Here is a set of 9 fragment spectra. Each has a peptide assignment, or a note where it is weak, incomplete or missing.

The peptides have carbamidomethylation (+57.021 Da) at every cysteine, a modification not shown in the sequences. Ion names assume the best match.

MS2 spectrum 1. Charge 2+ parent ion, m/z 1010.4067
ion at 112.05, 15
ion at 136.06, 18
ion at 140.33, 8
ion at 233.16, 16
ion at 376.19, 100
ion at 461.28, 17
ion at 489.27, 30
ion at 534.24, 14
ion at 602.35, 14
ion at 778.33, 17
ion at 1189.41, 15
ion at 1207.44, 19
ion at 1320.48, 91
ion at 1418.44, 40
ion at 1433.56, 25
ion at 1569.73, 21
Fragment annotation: 233.16 is a(2), 376.19 is b(3), 461.28 is a(4), 489.27 is b(4), 602.35 is b(5), 778.33 is y(6), 1189.41 is y(9), 1320.48 is y(11)-98, 1418.44 is y(11), 1433.56 is y(12)-98
Best hit: LFDLLNDS(ph)DEDETEER
Confidence: high
Source protein: Sas10 C-terminal domain-containing protein (A0A913XWM5)
Observed mass: 2018.799 Da
Residues the ladder does not order: L1-D3, N6-D7, S8-E10, D11-R16

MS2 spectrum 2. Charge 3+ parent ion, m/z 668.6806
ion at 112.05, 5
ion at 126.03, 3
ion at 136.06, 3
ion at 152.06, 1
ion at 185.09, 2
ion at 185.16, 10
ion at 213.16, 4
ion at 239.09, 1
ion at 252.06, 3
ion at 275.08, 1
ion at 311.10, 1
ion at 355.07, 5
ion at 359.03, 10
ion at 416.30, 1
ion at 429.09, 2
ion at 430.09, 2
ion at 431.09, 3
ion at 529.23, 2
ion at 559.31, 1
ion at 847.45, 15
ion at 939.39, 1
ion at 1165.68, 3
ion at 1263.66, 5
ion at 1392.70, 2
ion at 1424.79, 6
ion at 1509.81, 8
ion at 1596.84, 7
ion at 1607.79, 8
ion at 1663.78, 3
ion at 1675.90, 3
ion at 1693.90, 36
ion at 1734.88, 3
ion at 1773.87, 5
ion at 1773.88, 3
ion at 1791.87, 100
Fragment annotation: 185.09 is internal-PS, 185.16 is a(2), 213.16 is b(2), 416.30 is y(3), 529.23 is internal-PSSQE, 847.45 is y(15)-98^2, 1165.68 is y(10)-98, 1263.66 is y(10), 1392.70 is y(11), 1509.81 is y(13)-98, 1596.84 is y(14)-98, 1607.79 is y(13), 1693.90 is y(15)-98, 1773.87 is y(15)-18, 1791.87 is y(15)
Best hit: VLPSSQEPGELRQS(ph)LRK
Confidence: high
Source protein: Tight junction protein ZO-1-like (A0A913X555)
Observed mass: 2003.020 Da
Residues the ladder does not order: V1-L2, P3-S4, S5-Q6, P8-S14, L15-K17

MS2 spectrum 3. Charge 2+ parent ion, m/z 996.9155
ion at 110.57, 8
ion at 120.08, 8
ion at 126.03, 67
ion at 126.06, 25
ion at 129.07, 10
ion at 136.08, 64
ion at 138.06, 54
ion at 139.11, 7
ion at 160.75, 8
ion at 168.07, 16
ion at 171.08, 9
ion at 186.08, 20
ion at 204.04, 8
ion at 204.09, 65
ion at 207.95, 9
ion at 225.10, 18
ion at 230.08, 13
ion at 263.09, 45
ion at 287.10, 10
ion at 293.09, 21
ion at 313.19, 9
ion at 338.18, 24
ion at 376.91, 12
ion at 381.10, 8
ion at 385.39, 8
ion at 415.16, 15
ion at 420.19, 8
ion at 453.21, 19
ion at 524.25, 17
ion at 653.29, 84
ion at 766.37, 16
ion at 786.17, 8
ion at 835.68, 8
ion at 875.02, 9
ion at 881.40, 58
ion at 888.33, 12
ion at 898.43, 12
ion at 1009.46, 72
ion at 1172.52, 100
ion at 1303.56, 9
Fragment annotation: 129.07 is internal-GA, 136.08 is Imm-Y, 225.10 is b(2), 230.08 is internal-ND, 263.09 is y(2), 287.10 is internal-GND, 338.18 is b(3), 453.21 is b(4), 524.25 is b(5), 653.29 is b(6), 766.37 is b(7), 881.40 is b(8), 1009.46 is b(9), 1172.52 is b(10), 1303.56 is b(11)
Best hit: SHLDAELDQYMQGAGNDE
Confidence: very high
Source protein: Chromatin target of PRMT1 protein C-terminal domain-containing protein (A0A913WY57)
Observed mass: 1991.816 Da
Residues the ladder does not order: S1-H2, Q12-N16, D17-E18

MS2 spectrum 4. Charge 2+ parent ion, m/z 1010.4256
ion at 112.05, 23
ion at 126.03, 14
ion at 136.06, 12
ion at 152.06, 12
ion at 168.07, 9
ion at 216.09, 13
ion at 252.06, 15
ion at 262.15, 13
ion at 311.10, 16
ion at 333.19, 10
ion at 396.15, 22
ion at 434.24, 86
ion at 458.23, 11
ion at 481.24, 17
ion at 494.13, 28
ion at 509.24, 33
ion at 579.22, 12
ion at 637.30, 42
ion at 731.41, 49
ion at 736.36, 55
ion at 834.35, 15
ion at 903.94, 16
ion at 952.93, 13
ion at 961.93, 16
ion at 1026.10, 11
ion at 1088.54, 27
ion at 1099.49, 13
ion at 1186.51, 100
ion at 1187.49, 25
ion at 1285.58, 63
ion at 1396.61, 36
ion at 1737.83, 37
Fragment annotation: 262.15 is y(2), 333.19 is y(3), 396.15 is b(4)-98, 434.24 is y(4), 494.13 is b(4), 509.24 is b(5)-98, 637.30 is b(6)-98, 731.41 is y(7), 736.36 is b(7)-98, 834.35 is b(7), 903.94 is y(17)-98^2, 952.93 is y(17)^2, 1088.54 is y(11)-98, 1099.49 is y(10), 1186.51 is y(11), 1285.58 is y(12), 1396.61 is y(13)-17, 1737.83 is y(16)
Best hit: DS(ph)PNLQVSNSS(ph)PTVTASR
Confidence: high
Alternatives: DS(ph)PNLQVSNS(ph)SPTVTASR - very low
Source protein: Arf-GAP domain-containing protein (A0A913XCK8)
Observed mass: 2018.837 Da
Residues the ladder does not order: P3-N4, L5-Q6, N9-S11, P12-V14, S17-R18

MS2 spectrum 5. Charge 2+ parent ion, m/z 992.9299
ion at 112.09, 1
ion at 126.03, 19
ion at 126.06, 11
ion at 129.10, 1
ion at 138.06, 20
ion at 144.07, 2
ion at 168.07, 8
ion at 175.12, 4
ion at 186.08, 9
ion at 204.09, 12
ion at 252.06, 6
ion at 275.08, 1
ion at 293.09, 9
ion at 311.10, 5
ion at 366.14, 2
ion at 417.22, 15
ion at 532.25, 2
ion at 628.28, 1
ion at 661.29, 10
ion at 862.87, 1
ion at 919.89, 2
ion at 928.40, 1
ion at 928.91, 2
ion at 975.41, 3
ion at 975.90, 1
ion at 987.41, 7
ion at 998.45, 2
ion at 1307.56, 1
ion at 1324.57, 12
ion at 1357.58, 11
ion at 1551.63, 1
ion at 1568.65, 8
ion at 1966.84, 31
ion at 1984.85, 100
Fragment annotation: 112.09 is Imm-R-17, 175.12 is y(1), 417.22 is y(3), 532.25 is y(4), 628.28 is b(5), 661.29 is y(5), 862.87 is y(14)-17^2, 919.89 is y(15)-17^2, 928.40 is y(15)^2, 928.91 is y(15)^2 13C, 987.41 is y(8), 998.45 is b(8), 1307.56 is b(11)-17, 1324.57 is b(11), 1357.58 is y(11), 1551.63 is b(13)-17, 1568.65 is b(13), 1984.85 is prec
Best hit: ENNNRPCLPNDEDQNR
Confidence: high
Source protein: Major facilitator superfamily domain-containing protein 12-like (A0A913YLK9)
Observed mass: 1983.845 Da
Residues the ladder does not order: N2-R5, P6-L8, P9-D11, Q14-N15

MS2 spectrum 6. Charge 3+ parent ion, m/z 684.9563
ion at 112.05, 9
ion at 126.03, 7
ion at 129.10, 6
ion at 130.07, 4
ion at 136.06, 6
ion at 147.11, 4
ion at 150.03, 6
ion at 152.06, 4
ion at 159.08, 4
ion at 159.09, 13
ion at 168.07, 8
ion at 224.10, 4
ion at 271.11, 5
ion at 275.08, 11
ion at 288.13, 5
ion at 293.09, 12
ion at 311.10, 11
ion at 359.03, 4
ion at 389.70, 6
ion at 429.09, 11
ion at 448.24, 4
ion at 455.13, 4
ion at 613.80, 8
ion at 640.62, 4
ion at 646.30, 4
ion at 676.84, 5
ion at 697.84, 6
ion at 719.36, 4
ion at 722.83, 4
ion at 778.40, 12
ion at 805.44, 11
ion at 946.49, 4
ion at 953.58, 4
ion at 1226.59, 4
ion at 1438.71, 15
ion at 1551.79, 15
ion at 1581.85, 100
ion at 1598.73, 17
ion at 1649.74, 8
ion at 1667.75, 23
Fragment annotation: 129.10 is y(1)-18, 147.11 is y(1), 159.09 is Imm-W, 288.13 is b(2), 448.24 is y(4), 455.13 is b(3), 722.83 is y(12)^2, 805.44 is y(7), 1598.73 is y(14), 1667.75 is y(15)-98
Best hit: WTS(ph)PGCKPSS(ph)PFIATEK
Confidence: moderate
Alternatives: WTS(ph)PGCKPS(ph)SPFIATEK - very low
Source protein: Protein TBATA (A0A913WTU1)
Observed mass: 2051.847 Da

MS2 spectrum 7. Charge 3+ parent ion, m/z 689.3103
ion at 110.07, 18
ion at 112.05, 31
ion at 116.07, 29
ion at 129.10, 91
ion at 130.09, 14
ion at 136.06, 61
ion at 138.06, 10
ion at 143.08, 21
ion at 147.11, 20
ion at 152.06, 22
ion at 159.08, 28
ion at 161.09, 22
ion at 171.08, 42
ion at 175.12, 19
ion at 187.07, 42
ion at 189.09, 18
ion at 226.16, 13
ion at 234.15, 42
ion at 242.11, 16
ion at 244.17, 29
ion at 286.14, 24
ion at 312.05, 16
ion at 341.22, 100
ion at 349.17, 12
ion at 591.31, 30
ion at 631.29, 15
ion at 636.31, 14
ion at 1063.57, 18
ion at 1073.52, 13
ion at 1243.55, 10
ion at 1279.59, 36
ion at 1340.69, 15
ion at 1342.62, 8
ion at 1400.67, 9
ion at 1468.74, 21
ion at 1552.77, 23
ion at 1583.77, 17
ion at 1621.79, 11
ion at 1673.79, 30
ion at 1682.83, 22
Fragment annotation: 110.07 is Imm-H, 129.10 is y(1)-18, 130.09 is y(1)-17, 147.11 is y(1), 161.09 is a(2), 171.08 is b(2)-18, 189.09 is b(2), 234.15 is y(2), 242.11 is b(3)-18, 349.17 is y(3), 1073.52 is y(10)-17, 1340.69 is y(12), 1552.77 is y(14), 1621.79 is y(15)-98
Best hit: STASS(ph)PDHIQDGAKLEDSK
Confidence: moderate
Alternatives: STAS(ph)SPDHIQDGAKLEDSK - very low
Source protein: Tr-type G domain-containing protein (A0A913XTP7)
Observed mass: 2064.909 Da

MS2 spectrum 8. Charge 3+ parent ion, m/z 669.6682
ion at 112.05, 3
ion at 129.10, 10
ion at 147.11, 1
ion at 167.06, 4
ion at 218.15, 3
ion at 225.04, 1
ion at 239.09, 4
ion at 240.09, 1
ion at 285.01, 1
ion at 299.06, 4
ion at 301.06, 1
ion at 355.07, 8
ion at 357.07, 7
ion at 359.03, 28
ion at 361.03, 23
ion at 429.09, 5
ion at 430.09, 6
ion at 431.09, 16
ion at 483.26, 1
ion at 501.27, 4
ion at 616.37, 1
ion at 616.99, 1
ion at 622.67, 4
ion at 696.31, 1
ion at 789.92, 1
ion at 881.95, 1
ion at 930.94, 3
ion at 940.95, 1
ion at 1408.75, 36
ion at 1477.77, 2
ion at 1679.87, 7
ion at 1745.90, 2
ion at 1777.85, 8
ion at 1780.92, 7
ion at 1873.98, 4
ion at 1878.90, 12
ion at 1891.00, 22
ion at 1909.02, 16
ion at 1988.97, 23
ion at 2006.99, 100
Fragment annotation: 129.10 is y(1)-18, 147.11 is y(1), 218.15 is y(2), 501.27 is b(5)-98, 616.37 is y(6), 696.31 is b(12)^2, 789.92 is y(15)-98^2, 881.95 is b(17)-98^2, 930.94 is b(17)^2, 1408.75 is y(13), 1477.77 is y(14)-98, 1679.87 is y(16)-98, 1777.85 is y(16), 1780.92 is y(17)-98, 1878.90 is y(17), 2006.99 is prec
Best hit: KTTTS(ph)PPRQNAEPTSLAK
Confidence: moderate
Alternatives: KTTT(ph)SPPRQNAEPTSLAK - very low
Source protein: EH domain-binding protein 1-like (A0A913YR04)
Observed mass: 2005.983 Da

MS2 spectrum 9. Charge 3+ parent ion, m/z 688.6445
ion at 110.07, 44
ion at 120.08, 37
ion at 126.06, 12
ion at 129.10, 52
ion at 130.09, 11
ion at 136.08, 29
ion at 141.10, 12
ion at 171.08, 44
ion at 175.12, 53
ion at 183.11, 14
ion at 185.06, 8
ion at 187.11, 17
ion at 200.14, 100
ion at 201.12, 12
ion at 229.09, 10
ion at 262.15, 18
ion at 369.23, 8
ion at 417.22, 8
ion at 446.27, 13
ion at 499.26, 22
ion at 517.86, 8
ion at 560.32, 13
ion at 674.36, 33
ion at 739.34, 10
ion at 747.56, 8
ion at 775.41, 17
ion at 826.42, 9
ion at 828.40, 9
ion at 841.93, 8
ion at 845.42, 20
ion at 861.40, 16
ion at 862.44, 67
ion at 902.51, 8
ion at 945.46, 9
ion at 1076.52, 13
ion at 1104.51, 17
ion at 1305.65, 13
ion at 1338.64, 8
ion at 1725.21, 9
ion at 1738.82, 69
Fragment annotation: 120.08 is Imm-F, 136.08 is Imm-Y, 175.12 is y(1), 183.11 is internal-LS-18, 200.14 is a(2), 201.12 is internal-LS, 229.09 is internal-NN, 262.15 is y(2), 446.27 is y(4), 499.26 is b(4), 560.32 is y(5), 674.36 is y(6), 775.41 is y(7), 828.40 is b(7)-98, 845.42 is y(8)-17, 861.40 is y(14)^2, 862.44 is y(8), 1104.51 is b(9)-98, 1738.82 is y(15)-98
Best hit: NLDRYPS(ph)FESTNNALSR
Confidence: very high
Source protein: cyclin-dependent kinase (A0A913X2Q7)
Observed mass: 2062.912 Da
Residues the ladder does not order: N1-D3, Y5-E9, A14-L15

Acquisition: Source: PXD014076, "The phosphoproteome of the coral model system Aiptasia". Derived from Exaiptasia diaphana. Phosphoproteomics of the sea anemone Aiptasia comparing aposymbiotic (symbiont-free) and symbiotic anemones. Proteolysis: trypsin. Processing: isotope clusters collapsed and converted to charge 1; other peaks left as measured.